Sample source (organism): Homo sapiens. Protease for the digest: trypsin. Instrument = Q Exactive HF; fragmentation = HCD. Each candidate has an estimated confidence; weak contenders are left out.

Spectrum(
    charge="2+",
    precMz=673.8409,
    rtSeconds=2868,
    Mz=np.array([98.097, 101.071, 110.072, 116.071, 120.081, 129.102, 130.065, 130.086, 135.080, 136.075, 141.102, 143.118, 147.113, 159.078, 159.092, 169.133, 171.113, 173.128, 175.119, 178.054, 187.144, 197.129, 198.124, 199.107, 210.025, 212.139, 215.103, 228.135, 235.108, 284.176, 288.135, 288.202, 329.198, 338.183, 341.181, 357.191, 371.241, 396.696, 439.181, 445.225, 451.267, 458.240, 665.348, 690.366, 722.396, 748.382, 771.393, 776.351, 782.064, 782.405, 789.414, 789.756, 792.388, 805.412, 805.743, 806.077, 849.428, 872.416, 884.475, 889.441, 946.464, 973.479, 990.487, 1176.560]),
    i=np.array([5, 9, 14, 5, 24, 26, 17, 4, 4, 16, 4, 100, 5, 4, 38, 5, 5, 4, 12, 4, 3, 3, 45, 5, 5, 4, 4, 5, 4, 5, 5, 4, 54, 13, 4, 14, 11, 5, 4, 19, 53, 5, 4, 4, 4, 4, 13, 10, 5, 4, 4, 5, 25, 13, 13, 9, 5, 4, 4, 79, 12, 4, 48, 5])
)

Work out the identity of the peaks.
288.202: y2+ +RL, 451.267: y3+ +Y, 792.388: y6+ +PED, 396.696: y6++, 889.441: y7+ +P, 445.225: y7++, 990.487: y8+ +T, 1176.560: y9+ +W, 171.113: b1+ +(cam)-L, 357.191: b2+ +W, 458.240: b3+ +T, 872.416: y7-NH3+, 143.118: a1+, 329.198: a2+, 199.107: TP internal, 288.135: WT internal, 439.181: PPED internal, 136.075: immonium Y, 159.092: immonium W

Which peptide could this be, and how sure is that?
(cam)-LWTPPEDYRL
Confidence in the match: 85%
Could also be: none of these, probability 15%

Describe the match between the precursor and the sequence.
Calculated m/z: 673.8406; error: +0.4 ppm.

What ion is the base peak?
m/z 143.118 is assigned as a1+, that is, the first residue (L), charge 1+, minus CO.